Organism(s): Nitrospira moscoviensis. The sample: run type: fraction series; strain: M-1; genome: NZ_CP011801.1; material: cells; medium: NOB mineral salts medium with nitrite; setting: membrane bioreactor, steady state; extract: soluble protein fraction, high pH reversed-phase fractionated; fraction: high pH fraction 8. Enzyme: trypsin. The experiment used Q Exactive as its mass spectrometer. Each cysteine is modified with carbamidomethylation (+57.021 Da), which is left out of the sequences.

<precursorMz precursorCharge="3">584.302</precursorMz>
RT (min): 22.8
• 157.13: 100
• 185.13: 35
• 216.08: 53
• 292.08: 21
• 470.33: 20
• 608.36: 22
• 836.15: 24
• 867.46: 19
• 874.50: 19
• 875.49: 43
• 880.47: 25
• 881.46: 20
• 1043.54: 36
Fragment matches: 157.13 = a2+, 185.13 = b2+, 608.36 = y5+, 880.47 = y8+, 1043.54 = y9+
Sequence: AIVDATHYASNPAHRK [highly likely]
Mods: none
Elemental formula: C76H119N25O23
Share of listed intensity explained: 50%
Protein: Putative nitrate ABC transporter, nitrate binding protein NrtA (NITMOv2_1271, A0A0K2GA00)
Observed mass: 1749.884 Da
Order not fixed by the main ion series: A1-I2, V3-H7, A9-N11, P12-K16